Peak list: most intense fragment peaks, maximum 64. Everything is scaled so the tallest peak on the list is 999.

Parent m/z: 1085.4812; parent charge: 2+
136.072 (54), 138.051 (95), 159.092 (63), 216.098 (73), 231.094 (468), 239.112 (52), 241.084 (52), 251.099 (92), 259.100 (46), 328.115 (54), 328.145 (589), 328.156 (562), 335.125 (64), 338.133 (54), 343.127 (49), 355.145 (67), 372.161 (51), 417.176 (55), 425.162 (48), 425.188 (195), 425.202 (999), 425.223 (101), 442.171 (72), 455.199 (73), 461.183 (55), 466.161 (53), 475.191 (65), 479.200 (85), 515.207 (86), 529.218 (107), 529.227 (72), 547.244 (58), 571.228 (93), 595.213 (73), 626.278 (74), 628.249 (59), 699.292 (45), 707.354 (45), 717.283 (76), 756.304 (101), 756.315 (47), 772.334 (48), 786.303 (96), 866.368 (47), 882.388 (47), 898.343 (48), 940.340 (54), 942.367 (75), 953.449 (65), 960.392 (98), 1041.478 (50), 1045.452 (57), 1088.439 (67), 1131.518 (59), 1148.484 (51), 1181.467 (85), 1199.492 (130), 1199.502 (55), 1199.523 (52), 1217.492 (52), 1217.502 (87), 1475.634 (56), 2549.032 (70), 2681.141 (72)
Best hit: EGSWEQGWQEPSSQEPPPD
ID confidence: probable, 90%
Mods: none; Chemical formula: C94H128N24O36; Error: +25.6 ppm; Share of listed intensity explained: 48%; Backbone bonds with an ion: 7 of 18; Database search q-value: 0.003; Source protein: N-terminal kinase-like protein (SCYL1, Q96KG9); Species: Homo sapiens; Precursor neutral mass: 2168.948 Da; Residues whose order the peaks leave open: E1-Q6, G7-W8, P11-E15, P18-D19
Identified fragments:
imm(W) 159.092
int(SQ) 216.098
y2+ 231.094
y3+ 328.145
int(QGW) 372.161
y4+ 425.202
b4-H2O+ 442.171
int(PSSQE) 529.227
b5-H2O+ 571.228
int(PSSQEP) 626.278
b6-H2O+ 699.292
b6+ 717.283
b7-H2O+ 756.304
b8-H2O+ 942.367
y9+ 953.449
b8+ 960.392
b9+ 1088.439
b10-H2O+ 1199.492
b10+ 1217.492

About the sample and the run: The sample derives from Homo sapiens. Sample details: run type: fraction series; strain: IHW09061; material: HLA-homozygous B lymphoblastoid cells; medium: RPMI with 15% fetal bovine serum and sodium pyruvate; extract: HLA-DQ-bound peptides (SPVL3 antibody affinity eluate); fraction: RP-HPLC fraction 21. The peptides were analyzed without enzymatic digestion. The spectra were recorded on TripleTOF 5600.